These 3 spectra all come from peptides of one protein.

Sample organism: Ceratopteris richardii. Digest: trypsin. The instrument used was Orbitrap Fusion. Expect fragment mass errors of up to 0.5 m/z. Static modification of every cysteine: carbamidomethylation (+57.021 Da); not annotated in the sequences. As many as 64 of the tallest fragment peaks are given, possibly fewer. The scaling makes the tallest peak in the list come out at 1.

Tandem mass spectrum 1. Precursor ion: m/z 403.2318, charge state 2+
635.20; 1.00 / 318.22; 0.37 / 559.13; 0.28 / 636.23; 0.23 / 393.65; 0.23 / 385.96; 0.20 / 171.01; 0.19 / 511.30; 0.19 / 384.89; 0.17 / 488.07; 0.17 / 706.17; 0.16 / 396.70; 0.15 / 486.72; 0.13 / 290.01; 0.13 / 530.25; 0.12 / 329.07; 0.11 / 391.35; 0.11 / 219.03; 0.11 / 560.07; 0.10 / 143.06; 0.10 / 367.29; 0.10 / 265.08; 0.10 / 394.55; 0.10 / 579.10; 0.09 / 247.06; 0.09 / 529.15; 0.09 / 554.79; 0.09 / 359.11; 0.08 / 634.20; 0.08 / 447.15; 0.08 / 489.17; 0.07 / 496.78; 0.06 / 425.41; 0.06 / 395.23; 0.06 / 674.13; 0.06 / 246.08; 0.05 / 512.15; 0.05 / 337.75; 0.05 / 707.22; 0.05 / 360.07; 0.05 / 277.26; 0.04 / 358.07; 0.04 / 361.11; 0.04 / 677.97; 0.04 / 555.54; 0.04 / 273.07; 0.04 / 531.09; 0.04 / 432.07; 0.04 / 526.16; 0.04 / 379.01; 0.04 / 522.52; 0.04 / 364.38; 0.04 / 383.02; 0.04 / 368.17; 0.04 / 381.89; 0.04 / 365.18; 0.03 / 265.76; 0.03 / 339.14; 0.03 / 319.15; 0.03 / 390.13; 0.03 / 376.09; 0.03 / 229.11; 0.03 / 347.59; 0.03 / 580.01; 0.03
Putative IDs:
1. VAFEIAR (good)
Annotation:
246.08 y2
359.11 y3
488.07 y4
635.20 y5
706.17 y6
171.01 b2
447.15 b4
143.06 a2
290.01 a3
318.22 b3 or y5²⁺
489.17 y4 isotope
636.23 y5 isotope
707.22 y6 isotope

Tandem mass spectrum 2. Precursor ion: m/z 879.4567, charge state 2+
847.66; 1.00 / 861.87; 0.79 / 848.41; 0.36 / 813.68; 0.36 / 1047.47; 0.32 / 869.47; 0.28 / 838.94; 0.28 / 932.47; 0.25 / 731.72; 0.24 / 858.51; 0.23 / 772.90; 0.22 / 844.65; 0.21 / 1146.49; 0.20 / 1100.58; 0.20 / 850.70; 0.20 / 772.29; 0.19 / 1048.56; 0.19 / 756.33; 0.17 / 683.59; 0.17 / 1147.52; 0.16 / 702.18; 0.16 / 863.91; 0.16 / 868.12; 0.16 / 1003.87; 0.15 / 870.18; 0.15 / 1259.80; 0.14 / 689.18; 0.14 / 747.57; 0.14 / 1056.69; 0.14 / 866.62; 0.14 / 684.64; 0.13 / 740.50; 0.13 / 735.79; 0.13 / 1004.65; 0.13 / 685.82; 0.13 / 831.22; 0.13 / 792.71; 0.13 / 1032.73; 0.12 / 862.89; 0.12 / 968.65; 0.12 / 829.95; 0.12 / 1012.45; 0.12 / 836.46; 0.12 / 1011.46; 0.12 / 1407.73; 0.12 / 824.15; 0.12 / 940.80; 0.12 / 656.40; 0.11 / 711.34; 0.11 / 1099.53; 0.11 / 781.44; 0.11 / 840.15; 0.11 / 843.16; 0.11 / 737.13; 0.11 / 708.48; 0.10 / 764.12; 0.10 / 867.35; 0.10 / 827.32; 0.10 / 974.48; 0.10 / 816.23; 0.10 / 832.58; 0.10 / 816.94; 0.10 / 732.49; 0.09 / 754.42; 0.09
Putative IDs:
1. LTHM[Oxidation]LVDNAAM[Oxidation]QLIR (firm)
Annotation:
747.57 y6
932.47 y8
1047.47 y9
1146.49 y10
1259.80 y11
711.34 b6
1011.46 b9
1048.56 y9 isotope
1147.52 y10 isotope

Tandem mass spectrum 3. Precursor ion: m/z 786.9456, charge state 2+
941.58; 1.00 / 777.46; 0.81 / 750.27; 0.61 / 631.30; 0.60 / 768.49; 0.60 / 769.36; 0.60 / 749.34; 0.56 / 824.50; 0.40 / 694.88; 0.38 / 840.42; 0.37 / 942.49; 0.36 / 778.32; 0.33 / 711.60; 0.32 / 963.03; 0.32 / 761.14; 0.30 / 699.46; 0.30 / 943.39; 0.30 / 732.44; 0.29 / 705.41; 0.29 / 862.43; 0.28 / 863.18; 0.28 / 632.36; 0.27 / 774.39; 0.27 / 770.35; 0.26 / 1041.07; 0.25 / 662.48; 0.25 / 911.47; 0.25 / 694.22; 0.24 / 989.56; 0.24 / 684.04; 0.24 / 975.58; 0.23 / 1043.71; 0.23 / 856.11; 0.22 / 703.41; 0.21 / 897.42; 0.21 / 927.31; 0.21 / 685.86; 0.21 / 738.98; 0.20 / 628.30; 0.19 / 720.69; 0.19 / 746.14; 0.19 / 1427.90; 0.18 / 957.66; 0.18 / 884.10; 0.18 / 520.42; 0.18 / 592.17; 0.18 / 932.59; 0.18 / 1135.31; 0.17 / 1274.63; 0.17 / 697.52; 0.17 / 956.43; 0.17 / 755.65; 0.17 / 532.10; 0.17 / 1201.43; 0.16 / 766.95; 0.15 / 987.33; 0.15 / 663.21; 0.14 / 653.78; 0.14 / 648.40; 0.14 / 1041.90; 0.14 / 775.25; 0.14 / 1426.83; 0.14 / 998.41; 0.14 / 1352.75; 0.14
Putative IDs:
1. ANPLAMILSAAM[Oxidation]LLK (firm)
Annotation:
520.42 y4
662.48 y6
749.34 y7
862.43 y8
975.58 y9
694.88 y13²⁺
711.60 b7
824.50 b8
911.47 b9
1426.83 b14
777.46 precursor-H2O²⁺

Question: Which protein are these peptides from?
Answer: 3-isopropylmalate dehydrogenase (KP509_37G068000, A0A8T2Q8P5).

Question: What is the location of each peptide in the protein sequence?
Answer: VAFEIAR (239-245), LTHMLVDNAAMQLIR (282-296), ANPLAMILSAAMLLK (357-371).

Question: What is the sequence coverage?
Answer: 37 out of 430 residues (9%).